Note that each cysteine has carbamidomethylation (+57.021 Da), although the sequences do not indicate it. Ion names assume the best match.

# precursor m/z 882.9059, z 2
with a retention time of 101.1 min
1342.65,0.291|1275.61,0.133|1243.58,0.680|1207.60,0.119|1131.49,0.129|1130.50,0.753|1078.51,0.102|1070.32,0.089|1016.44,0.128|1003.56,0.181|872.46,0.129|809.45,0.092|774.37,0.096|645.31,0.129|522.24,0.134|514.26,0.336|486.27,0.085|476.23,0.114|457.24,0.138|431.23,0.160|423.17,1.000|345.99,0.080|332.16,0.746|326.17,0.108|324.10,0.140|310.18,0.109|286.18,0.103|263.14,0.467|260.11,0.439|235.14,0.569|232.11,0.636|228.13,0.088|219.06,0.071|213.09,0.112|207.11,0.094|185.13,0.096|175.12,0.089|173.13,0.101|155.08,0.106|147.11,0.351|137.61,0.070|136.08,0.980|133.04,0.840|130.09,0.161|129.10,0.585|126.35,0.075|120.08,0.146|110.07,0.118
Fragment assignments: 120.08: imm(F), 129.10: y1-H2O, 130.09: y1-NH3, 133.04: imm(C(cam)), 136.08: imm(Y), 147.11: y1, 228.13: IN internal, 232.11: CV-CO internal, 235.14: a2, 260.11: CV internal, 263.14: b2, 310.18: y2, 324.10: YC internal, 423.17: b3, 457.24: y3, 514.26: y4, 522.24: b4, 645.31: y5, 1130.50: y9, 1243.58: y10, 1342.65: y11
ID: VYCVINNQEMGFYK - very high, 99%
Mass error: -2.2 ppm; Matched intensity: 72%; Bond coverage: 9 of 13; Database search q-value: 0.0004; Protein: Spectrin beta chain, non-erythrocytic 1 (SPTBN1, Q01082); Protein positions: 2225-2238; Precursor neutral mass: 1763.797 Da; Stretches of unproven order: V1-Y2, N6-E9

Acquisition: The biological source of the sample is Homo sapiens. Recorded for this sample: material: tumor tissue; clinical group: adamantinomatous craniopharyngioma. The protein sample was treated with trypsin for digestion. The measurements used Q Exactive Plus as the mass spectrometer and HCD for fragmentation.